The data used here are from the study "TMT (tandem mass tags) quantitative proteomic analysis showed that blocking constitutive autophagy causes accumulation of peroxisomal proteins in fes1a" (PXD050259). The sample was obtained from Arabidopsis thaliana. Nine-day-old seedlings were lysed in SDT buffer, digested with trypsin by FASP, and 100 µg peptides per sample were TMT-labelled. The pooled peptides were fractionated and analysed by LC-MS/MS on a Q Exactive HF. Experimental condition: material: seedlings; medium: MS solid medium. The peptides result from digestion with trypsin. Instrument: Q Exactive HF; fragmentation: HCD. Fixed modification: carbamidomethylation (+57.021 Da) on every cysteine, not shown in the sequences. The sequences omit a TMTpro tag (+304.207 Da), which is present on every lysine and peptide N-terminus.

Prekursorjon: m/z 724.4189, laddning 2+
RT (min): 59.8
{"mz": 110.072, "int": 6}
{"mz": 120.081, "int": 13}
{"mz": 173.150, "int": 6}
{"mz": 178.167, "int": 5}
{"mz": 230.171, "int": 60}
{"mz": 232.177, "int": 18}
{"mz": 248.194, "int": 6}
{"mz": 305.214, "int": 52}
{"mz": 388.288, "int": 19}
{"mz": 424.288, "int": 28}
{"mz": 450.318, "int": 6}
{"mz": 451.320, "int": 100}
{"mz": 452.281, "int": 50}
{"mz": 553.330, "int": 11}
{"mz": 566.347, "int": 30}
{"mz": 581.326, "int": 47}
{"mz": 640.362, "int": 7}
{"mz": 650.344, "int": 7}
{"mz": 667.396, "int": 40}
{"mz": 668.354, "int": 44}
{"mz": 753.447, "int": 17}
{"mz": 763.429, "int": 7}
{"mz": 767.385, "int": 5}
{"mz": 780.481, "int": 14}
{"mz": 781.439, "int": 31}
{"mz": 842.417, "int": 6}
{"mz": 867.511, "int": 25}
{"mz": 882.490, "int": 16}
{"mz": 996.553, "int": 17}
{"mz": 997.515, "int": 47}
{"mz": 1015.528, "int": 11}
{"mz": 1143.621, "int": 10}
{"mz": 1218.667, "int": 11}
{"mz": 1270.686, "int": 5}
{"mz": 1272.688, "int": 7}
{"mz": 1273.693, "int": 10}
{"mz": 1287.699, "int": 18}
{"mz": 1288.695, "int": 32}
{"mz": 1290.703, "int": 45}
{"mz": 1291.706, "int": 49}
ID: FESLTDK
How sure: 99%
Calculated monoisotopic mass: 1446.8215 Da | Bond coverage: 6 of 6 | Precursor neutral mass: 1446.823 Da
Fragment assignments: y1 = 451.320 | whole tag = 305.214 | b1 = 452.281 | b6 = 997.515 | b2 = 581.326 | b3 = 668.354 | y3 = 667.396 | b4 = 781.439 | y2 = 566.347 | a1 = 424.288 | y5 = 867.511 | a4 = 753.447 | y6 = 996.553 | b5 = 882.490 | y4 = 780.481 | imm F = 120.081 | a2 = 553.330 | a3 = 640.362 | b3-H2O = 650.344 | b4-H2O = 763.429